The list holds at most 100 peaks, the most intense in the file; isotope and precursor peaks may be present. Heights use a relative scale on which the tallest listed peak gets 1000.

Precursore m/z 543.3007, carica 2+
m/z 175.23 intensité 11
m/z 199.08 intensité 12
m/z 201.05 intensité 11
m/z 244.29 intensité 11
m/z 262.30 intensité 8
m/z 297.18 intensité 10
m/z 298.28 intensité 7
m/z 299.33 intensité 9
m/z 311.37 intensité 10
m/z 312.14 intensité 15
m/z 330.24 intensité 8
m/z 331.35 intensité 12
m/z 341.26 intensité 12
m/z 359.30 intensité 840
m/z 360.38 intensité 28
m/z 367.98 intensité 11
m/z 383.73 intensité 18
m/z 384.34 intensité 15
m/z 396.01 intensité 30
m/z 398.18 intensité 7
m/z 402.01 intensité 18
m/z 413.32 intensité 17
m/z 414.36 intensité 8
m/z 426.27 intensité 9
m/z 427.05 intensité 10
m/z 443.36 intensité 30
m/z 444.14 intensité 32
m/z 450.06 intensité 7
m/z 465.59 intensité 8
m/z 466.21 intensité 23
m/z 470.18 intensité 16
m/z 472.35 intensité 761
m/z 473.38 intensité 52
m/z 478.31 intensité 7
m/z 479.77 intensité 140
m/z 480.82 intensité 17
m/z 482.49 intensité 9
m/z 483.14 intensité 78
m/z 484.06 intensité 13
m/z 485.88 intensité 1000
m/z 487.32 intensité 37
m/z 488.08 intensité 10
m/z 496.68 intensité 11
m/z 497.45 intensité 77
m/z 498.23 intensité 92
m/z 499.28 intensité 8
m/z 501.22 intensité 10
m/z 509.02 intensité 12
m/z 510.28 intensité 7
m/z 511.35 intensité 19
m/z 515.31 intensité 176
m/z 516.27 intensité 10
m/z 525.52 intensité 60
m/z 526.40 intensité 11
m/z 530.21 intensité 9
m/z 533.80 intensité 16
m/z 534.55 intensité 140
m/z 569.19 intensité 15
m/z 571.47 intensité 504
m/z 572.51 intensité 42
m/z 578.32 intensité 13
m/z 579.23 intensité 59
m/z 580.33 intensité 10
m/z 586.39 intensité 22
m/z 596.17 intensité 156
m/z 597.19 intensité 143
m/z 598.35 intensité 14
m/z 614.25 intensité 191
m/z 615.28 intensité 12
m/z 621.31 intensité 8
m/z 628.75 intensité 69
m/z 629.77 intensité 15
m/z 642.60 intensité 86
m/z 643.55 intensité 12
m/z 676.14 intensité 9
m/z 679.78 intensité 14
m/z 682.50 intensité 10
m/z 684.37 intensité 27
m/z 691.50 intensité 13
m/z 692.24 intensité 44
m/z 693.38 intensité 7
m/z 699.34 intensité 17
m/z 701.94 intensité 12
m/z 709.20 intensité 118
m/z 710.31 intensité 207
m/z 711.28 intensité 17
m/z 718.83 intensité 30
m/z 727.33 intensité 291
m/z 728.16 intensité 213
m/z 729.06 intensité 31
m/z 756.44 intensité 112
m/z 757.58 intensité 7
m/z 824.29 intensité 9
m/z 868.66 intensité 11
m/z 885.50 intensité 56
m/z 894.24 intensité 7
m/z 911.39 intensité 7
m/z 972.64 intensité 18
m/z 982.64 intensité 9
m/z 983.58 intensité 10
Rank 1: LSENAVLPSR
Estimated confidence: 99%
Alternatives: none
PTMs: none; Formula: C46H80N14O16; Theoretical neutral mass: 1084.5877 Da; Share of listed intensity explained: 52%; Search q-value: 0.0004; Precursor neutral mass: 1084.587 Da; Order not fixed by the main ion series: L1-S2, P8-R10
Assigned peaks:
  359.30 y3
  472.35 y4
  571.47 y5
  727.33 b7
  614.25 b6
  515.31 b5
  534.55 precursor-H2O²⁺
  756.44 y7
  498.23 b5-NH3
  642.60 y6
  885.50 y8
  473.38 y4 iso1
  572.51 y5 iso1
  444.14 b4
  443.36 y8²⁺
  360.38 y3 iso1
  586.39 a6
  615.28 b6 iso1
  643.55 y6 iso1
  516.27 b5 iso1
  499.28 b5-NH3 iso1
  757.58 y7 iso1

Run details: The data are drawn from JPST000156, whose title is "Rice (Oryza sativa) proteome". The sample originates from Oryza sativa. Tryptic digests of cultured rice cell proteins, optionally fractionated by SCX or IEF; nanoLC-MS/MS on an LTQ Orbitrap hybrid ion trap-orbitrap. Conditions of this sample: material: undifferentiated cultured cells; extract: tryptic digest. Proteins were subjected to digestion with trypsin. Tandem mass spectra were obtained on LTQ Orbitrap. The fragment scans are low resolution (about ±0.5 m/z).